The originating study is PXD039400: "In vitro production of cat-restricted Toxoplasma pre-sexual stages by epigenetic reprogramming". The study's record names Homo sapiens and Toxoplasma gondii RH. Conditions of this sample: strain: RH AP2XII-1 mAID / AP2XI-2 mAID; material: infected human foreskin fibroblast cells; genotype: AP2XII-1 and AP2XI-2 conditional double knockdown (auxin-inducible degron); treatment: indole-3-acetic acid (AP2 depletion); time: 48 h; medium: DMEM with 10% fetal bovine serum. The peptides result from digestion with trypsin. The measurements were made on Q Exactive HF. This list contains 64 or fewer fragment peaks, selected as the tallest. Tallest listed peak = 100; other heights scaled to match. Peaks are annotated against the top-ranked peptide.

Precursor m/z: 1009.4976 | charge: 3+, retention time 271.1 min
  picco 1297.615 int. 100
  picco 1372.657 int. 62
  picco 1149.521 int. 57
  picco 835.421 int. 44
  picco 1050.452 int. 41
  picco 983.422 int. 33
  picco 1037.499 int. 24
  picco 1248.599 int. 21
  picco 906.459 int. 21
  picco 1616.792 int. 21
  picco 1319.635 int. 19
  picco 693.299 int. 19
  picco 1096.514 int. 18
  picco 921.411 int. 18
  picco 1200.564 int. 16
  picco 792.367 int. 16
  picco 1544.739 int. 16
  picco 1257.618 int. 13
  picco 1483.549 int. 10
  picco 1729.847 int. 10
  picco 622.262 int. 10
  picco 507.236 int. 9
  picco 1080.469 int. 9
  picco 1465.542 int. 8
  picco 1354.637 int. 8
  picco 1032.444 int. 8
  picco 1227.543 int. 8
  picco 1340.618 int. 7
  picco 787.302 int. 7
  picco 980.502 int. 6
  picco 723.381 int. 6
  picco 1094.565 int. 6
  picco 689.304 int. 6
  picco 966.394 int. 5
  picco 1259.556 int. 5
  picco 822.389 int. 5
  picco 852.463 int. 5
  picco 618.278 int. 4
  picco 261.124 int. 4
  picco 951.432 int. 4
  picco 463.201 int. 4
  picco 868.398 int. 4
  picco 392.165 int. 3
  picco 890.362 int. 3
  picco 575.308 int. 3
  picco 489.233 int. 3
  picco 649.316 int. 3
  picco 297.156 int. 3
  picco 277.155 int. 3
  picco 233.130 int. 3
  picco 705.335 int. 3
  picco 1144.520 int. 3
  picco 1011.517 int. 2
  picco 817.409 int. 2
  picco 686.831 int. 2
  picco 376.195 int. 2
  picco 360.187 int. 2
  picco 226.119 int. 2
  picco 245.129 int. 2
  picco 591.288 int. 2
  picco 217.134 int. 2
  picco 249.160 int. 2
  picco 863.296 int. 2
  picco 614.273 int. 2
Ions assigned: {"PF-CO internal": 217.134, "PY-CO internal": 233.130, "PF internal": 245.129, "a2": 249.160, "PY internal": 261.124, "b2": 277.155, "PYM internal": 392.165, "PYMA internal": 463.201, "PYVE internal": 489.233, "y5": 575.308, "PVHEQ internal": 591.288, "PYVEE internal": 618.278, "y11^2+": 649.316, "b11^2+": 686.831, "PVHEQN internal": 705.335, "y7-H2O": 817.409, "y7": 835.421, "b7": 852.463, "y8": 906.459, "y9": 1037.499, "b9": 1094.565, "y10": 1200.564, "b10": 1257.618, "y11": 1297.615, "b11-H2O": 1354.637, "b11": 1372.657, "b13": 1616.792, "b14": 1729.847}
Peptide: LYLPVHEQNYDPFIPYMAPYVEEAK
Estimated confidence: 99%
Modified residues: none
Chemical formula: C144H204N30O40S
Calculated monoisotopic mass: 3025.4572 Da
Precursor error: +4.6 ppm
Share of listed intensity explained: 49%
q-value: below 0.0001
Residues whose order the peaks leave open: L1-Y2, L3-E7, Q8-N9, P12-F13, P19-Y20, V21-K25
Probably mixed in: GDTEAQSGTGDDSDFPQAVVEEVADMSGGR (3+), giving y4 376.195, y5 507.236, y6 622.262, y7 693.299, y8 792.367, y9 921.411, y10 1050.452, y11 1149.521, y12 1248.599, y13 1319.635, b15 1483.549, y15 1544.739